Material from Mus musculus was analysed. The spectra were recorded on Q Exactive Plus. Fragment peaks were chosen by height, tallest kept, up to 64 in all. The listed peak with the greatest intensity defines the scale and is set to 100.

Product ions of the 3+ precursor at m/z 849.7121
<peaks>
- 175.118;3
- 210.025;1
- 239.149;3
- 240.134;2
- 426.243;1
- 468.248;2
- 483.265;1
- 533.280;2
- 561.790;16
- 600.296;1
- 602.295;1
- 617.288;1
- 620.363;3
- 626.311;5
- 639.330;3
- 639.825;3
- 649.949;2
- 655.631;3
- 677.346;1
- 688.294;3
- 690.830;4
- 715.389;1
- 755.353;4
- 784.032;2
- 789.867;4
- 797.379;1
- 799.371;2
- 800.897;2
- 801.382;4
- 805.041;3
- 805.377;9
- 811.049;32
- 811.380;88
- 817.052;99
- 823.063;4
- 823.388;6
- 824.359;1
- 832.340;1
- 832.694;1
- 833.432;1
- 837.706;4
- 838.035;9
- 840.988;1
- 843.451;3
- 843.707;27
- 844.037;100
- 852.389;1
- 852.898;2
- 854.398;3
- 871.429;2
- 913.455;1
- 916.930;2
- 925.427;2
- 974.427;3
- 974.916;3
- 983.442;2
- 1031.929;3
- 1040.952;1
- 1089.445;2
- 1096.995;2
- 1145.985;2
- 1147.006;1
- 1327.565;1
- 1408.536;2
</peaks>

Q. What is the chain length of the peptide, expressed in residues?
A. The peptide is 22 residues long.

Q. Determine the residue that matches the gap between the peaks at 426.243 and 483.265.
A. Gap 57.022: glycine (G), residue mass 57.021.

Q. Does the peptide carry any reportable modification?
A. Yes. On the peptide: phosphorylation on S8.

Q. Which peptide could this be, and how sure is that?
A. QKIDDRDS[+79.9663]EEEGPSNQRGPGPR (confident)

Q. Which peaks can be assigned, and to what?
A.
- 844.037: parent-NH3+++
- 817.052: parent-H3PO4+++
- 843.707: parent-H2O+++
- 561.790: y11++
- 626.311: y12++
- 755.353: y14++
- 789.867: y15-H3PO4++
- 690.830: y13++
- 175.118: y1
- 239.149: b2-H2O
- 1031.929: y18++
- 854.398: b7-NH3
- 925.427: y17-H3PO4++
- 1096.995: y20-H3PO4++
- 533.280: y10++
- 468.248: b4-NH3
- 871.429: b7
- 240.134: b2-NH3
- 1145.985: y20++
- 1089.445: y19++
- 1408.536: b11-NH3
- 483.265: y5
- 600.296: b5
- 426.243: y4
- 1327.565: b11-H3PO4